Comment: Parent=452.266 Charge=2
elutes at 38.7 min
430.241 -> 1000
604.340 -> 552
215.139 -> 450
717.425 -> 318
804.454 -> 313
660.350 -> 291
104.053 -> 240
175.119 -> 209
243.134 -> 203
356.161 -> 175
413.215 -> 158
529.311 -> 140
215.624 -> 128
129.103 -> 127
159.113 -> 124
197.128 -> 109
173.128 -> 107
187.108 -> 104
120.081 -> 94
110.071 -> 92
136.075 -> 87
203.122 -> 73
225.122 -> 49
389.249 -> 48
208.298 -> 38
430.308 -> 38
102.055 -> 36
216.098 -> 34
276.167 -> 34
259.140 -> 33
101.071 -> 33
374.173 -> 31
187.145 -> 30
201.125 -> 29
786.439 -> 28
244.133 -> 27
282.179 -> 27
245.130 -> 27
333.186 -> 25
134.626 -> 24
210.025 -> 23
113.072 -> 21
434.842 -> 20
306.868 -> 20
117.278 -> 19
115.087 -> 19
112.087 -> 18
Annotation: 175.119 -> y1 +R | 276.167 -> y2 +T | 389.249 -> y3 +L | 604.340 -> y5 +SQ | 717.425 -> y6 +I | 804.454 -> y7 +S | 187.108 -> b2 +VS | 259.140 -> y2-NH3 | 786.439 -> y7-H2O | 282.179 -> b3-H2O | 159.113 -> a2 | 101.071 -> imm Q | 112.087 -> imm R-NH3
Ranked matches: {"VSISQLTR": 0.99}
PTMs: none | Molecular formula: C38H70N12O13 | Share of listed intensity explained: 32% | Cleavages seen: 6 of 7 | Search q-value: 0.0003 | Protein match: Golgin subfamily B member 1 (GOLGB1, Q14789) | Species: Homo sapiens | Measured neutral mass: 902.517 Da

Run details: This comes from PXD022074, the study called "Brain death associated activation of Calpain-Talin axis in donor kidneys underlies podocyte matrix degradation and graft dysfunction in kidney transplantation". The analysed material came from Homo sapiens. Digestion enzyme: trypsin. For these measurements the instrument was Q Exactive HF.